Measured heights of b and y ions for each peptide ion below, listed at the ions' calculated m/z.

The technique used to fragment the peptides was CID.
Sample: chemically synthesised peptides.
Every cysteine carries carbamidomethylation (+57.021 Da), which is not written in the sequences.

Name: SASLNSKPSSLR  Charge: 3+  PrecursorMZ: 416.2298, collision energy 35
159.076	90	b2
344.685	10	b7++
387.727	30	y7++
444.749	90	y8++
501.291	50	y9++
536.785	40	b11++
544.807	999	y10++
559.320	50	y5
560.267	20	b6
580.325	30	y11++

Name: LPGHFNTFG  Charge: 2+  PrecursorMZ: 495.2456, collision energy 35
223.108	190	y2
324.155	40	y3
361.666	30	y6++
384.195	90	b7++
405.224	90	b4
438.198	70	y4
438.704	150	y8++
457.730	999	b8++
552.293	80	b5
585.267	50	y5
666.336	140	b6
767.383	450	b7
779.347	40	y7
876.400	60	y8

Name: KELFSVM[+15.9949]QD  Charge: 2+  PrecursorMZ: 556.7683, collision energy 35
258.145	90	b2
259.652	50	b4++
262.103	280	y2
303.168	10	b5++
352.703	80	b6++
371.229	360	b3
409.139	859	y3
426.220	180	b7++
490.250	450	b8++
508.207	270	y4
518.297	999	b4
595.239	729	y5
605.329	300	b5
704.398	919	b6
742.308	380	y6
851.433	729	b7
855.392	110	y7
979.492	40	b8
984.434	10	y8

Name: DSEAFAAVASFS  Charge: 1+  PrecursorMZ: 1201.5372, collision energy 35
692.289	190	b7
791.357	619	b8
862.394	999	b9
949.426	619	b10
1096.495	999	b11

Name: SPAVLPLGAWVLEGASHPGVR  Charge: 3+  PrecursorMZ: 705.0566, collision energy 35
256.129	30	b3
355.198	60	b4
428.262	30	y4
468.282	100	b5
678.419	10	b7
718.376	20	y14++
774.918	20	y15++
823.444	999	y16++
843.454	20	b17++
879.986	639	y17++
929.520	180	y18++
965.039	150	y19++

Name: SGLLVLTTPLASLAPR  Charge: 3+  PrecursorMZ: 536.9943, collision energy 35
258.145	271	b3
272.172	71	y2
343.209	228	y3
364.227	29	y7++
371.229	371	b4
412.753	271	y8++
456.293	57	y4
463.277	342	y9++
470.297	757	b5
513.801	328	y10++
543.325	128	y5
570.343	956	y11++
583.381	328	b6
614.362	86	y6
619.877	999	y12++
676.419	471	y13++
684.429	185	b7
732.961	29	y14++
785.477	43	b8
824.499	86	y8

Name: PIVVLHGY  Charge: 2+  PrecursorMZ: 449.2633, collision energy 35
182.081	160	y1
211.144	370	b2
239.103	50	y2
310.213	130	b3
330.216	160	b6++
344.195	20	y6++
358.726	220	b7++
376.162	90	y3
400.737	10	y7++
409.281	60	b4
489.246	90	y4
522.365	50	b5
588.314	250	y5
659.424	70	b6
687.382	999	y6
716.445	220	b7
800.466	80	y7

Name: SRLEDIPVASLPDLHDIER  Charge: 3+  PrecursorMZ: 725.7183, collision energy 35
335.169	20	y5++
357.224	10	b3
391.711	70	y6++
406.219	70	b7++
417.246	50	y3
449.225	10	y7++
455.753	30	b8++
486.267	20	b4
491.272	50	b9++
497.751	400	y8++
532.273	70	y4
534.788	60	b10++
554.293	40	y9++
591.330	10	b11++
597.809	40	y10++
601.294	100	b5
633.328	30	y11++
639.856	10	b12++
669.331	100	y5
682.862	20	y12++
697.370	50	b13++
714.378	220	b6
782.416	90	y6
787.930	100	y14++
822.441	30	b15++
845.444	10	y15++
879.955	60	b16++
897.442	60	y7
909.965	10	y16++
910.499	80	b8
936.497	10	b17++
966.507	30	y17++
981.536	70	b9
994.495	999	y8
1001.018	50	b18++
1068.568	110	b10
1107.579	30	y9
1181.652	170	b11
1194.611	50	y10
1265.648	30	y11
1393.732	10	b13

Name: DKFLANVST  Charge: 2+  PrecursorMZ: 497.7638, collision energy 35
207.098	362	y2
244.129	103	b2
288.163	69	b5++
306.166	224	y3
391.198	103	b3
394.719	138	b7++
420.209	551	y4
438.235	999	b8++
440.250	52	y8++
491.246	52	y5
504.282	655	b4
575.319	775	b5
604.330	86	y6
689.362	431	b6
751.398	241	y7
788.430	844	b7
875.462	500	b8

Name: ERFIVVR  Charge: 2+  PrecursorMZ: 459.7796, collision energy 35
175.119	140	y1
274.187	40	y2
286.151	40	b2
373.256	90	y3
395.258	999	y6++
433.219	10	b3
486.340	60	y4
546.303	30	b4
633.408	190	y5
645.372	100	b5
744.440	210	b6

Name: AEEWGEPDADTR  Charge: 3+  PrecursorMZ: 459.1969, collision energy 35
201.087	30	b2
276.167	20	y2
289.132	30	y5++
330.130	60	b3
337.659	999	y6++
391.194	60	y3
402.180	30	y7++
430.691	50	y8++
516.209	120	b4
523.731	60	y9++
573.230	70	b5
577.258	30	y5
588.252	40	y10++
674.310	130	y6
702.273	549	b6
914.353	20	b8

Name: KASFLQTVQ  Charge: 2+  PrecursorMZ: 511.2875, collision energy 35
147.076	60	y1
246.145	20	y2
287.171	10	b3
347.193	80	y3
388.719	30	b7++
434.240	70	b4
438.253	240	b8++
475.251	390	y4
547.324	589	b5
588.335	50	y5
675.382	200	b6
776.430	80	b7
822.436	20	y7
875.499	999	b8